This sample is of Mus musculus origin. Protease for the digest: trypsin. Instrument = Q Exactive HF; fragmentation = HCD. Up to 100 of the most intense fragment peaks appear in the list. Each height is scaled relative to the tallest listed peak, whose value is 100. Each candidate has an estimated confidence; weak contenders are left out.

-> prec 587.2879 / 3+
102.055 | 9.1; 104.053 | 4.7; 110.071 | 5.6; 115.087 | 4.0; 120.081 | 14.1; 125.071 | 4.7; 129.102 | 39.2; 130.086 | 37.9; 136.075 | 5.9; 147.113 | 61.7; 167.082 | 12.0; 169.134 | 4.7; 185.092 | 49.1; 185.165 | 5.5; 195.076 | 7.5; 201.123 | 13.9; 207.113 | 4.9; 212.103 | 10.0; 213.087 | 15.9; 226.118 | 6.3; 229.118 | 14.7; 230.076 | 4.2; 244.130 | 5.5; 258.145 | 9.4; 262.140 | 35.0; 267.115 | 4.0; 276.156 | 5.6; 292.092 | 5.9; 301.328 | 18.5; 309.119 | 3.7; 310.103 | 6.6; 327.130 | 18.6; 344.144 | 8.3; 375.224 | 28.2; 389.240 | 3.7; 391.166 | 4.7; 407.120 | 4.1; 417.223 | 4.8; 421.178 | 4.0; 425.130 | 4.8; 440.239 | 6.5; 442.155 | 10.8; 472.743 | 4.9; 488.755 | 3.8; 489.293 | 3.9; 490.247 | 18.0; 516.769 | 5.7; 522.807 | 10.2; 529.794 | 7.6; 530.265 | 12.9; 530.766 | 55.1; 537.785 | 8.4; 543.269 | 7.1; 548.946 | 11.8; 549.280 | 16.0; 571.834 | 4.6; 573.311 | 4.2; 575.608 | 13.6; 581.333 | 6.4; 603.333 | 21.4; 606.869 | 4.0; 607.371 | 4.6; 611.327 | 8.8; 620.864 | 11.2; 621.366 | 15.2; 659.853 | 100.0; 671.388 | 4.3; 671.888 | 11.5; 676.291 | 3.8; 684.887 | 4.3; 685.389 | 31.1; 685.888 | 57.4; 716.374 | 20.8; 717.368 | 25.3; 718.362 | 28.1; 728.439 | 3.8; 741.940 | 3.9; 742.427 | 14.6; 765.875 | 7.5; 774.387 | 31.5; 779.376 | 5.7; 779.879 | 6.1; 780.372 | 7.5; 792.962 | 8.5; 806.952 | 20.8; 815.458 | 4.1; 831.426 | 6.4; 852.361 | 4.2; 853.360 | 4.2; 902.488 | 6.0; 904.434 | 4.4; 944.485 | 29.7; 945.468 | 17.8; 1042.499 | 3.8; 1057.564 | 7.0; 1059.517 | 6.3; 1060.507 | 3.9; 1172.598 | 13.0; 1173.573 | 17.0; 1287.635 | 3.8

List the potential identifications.
DPNDPYRALDIDLDK
Confidence: confident
Runners-up: -

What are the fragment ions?
129.102 y1-H2O; 130.086 y1-NH3; 136.075 immonium Y; 147.113 y1; 185.092 a2; 195.076 b2-H2O; 201.123 internal LD-CO; 212.103 internal PN; 213.087 b2; 229.118 internal LD; 230.076 internal ND; 244.130 y2-H2O; 262.140 y2; 309.119 b3-H2O; 310.103 b3-NH3; 327.130 b3; 344.144 internal DID; 375.224 y3; 417.223 internal PYR; 421.178 b7-NH3++; 425.130 b4-NH3; 442.155 b4; 490.247 y4; 529.794 y9++; 548.946 y14+++; 549.280 y14+++ isotope; 603.333 y5; 611.327 y10++; 659.853 y11++; 716.374 internal PYRALD; 717.368 y12++; 718.362 y6; 765.875 y13-NH3++; 774.387 y13++; 902.488 y8; 1042.499 b9